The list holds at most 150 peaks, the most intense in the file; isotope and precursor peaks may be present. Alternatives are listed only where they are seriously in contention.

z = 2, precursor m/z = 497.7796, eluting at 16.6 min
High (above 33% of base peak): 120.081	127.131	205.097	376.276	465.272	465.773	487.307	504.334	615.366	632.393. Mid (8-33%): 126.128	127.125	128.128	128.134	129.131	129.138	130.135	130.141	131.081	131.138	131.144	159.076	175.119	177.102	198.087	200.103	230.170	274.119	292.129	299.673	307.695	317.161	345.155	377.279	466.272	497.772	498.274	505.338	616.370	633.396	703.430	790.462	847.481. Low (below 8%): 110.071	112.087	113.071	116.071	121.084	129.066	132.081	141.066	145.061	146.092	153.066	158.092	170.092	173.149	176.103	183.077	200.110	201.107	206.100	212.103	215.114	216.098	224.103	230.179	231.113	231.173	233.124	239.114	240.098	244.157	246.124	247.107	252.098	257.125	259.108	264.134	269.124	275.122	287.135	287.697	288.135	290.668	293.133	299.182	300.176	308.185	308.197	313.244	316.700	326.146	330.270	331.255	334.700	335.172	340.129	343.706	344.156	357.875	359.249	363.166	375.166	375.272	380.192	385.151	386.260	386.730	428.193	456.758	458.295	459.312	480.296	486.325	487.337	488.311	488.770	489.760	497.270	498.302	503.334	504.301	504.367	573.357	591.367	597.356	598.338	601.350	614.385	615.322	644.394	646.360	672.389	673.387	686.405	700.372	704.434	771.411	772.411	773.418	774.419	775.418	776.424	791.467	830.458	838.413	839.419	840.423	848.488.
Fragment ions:
m/z 376.276: y1 +K[+229.1629]
m/z 504.334: y2 +Q
m/z 632.393: y3 +Q
m/z 703.430: y4 +A
m/z 790.462: y5 +S
m/z 847.481: y6 +G
m/z 205.097: b2 +FG
m/z 292.129: b3 +S
m/z 363.166: b4 +A
m/z 359.249: y1-17
m/z 486.325: y2-18
m/z 487.307: y2-17
m/z 614.385: y3-18
m/z 615.366: y3-17
m/z 686.405: y4-17
m/z 343.706: y4-17^2
m/z 386.730: y5-18^2
m/z 830.458: y6-17
m/z 274.119: b3-18
m/z 345.155: b4-18
m/z 177.102: a2
m/z 264.134: a3
m/z 335.172: a4
m/z 488.770: parent-18^2
m/z 131.081: int. SA-28
m/z 141.066: int. SA-18
m/z 145.061: int. GS
m/z 159.076: int. SA
m/z 198.087: int. GSA-18
m/z 200.103: int. AQ
m/z 216.098: int. GSA
m/z 257.125: int. QQ
m/z 269.124: int. SAQ-18
m/z 287.135: int. SAQ
m/z 344.156: int. GSAQ
m/z 120.081: immonium F
m/z 230.170: intact tag
m/z 126.128: tag reporter
m/z 127.125: tag reporter
m/z 127.131: tag reporter
m/z 128.128: tag reporter
m/z 128.134: tag reporter
m/z 129.131: tag reporter
m/z 129.138: tag reporter
m/z 130.135: tag reporter
m/z 130.141: tag reporter
m/z 131.138: tag reporter
m/z 131.144: tag reporter
m/z 121.084: immonium F M+1
m/z 201.107: int. AQ M+1
m/z 206.100: b2 M+1
m/z 231.173: intact tag M+1
m/z 275.122: b3-18 M+1
m/z 293.133: b3 M+1
m/z 377.279: y1 M+1
m/z 488.311: y2-17 M+1
m/z 505.338: y2 M+1
m/z 616.370: y3-17 M+1
m/z 633.396: y3 M+1
m/z 704.434: y4 M+1
m/z 791.467: y5 M+1
m/z 848.488: y6 M+1
Interpretation: FGSAQQK[+229.1629]
How sure: 0.99
Modified residues: a TMT 6/10/11-plex tag on K7 | Chemical formula: C41[13C]4H72N11[15N]O13 | Monoisotopic mass: 993.5446 Da | Mass error: +0.0 ppm | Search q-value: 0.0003 | Species: Mus musculus | Residues the ladder does not order: none

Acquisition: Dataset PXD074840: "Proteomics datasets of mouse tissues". The sample under study is from Mus musculus. Experimental condition: strain: C57BL/6N; sex: male and female mixed in TMT set. The protein sample was treated with trypsin for digestion. Spectra were recorded on Orbitrap Exploris 240 using HCD fragmentation.